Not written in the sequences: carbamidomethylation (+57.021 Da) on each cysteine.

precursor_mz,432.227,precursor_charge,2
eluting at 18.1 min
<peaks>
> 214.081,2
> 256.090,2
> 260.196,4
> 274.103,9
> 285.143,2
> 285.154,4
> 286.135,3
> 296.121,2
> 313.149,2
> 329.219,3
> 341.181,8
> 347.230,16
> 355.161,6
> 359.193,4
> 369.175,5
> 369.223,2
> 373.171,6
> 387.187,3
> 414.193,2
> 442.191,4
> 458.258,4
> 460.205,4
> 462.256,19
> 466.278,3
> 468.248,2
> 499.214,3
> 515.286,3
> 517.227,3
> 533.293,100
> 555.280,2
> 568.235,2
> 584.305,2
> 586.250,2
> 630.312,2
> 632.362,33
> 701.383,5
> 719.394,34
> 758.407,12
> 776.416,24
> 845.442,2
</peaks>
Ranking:
* SGSVADSIK (confidence 0.99)
Modified residues: none
Chemical formula: C35H62N10O15
Intensity explained: 81%
Bond coverage: 7 of 8
Organism: Caulobacter vibrioides
Measured neutral mass: 862.439 Da
Order not shown by the fragments: I8-K9
Fragment ions: 533.29 = y_5; 719.39 = y_7; 632.36 = y_6; 776.42 = y_8; 462.26 = y_4; 347.23 = y_3; 758.41 = y_8-H2O; 274.10 = internal ADS; 373.17 = internal SVAD; 701.38 = y_7-H2O; 260.20 = y_2; 499.21 = b_6-H2O; 515.29 = y_5-H2O; 517.23 = b_6; 387.19 = internal ADSI; 329.22 = y_3-H2O; 313.15 = b_4-H2O; 214.08 = b_3-H2O; 586.25 = b_7-H2O

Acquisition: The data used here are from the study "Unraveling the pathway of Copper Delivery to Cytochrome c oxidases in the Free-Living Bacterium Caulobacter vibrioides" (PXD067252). The material is from Caulobacter vibrioides NA1000. Digestion protease: trypsin. Mass spectrometer used: timsTOF Pro.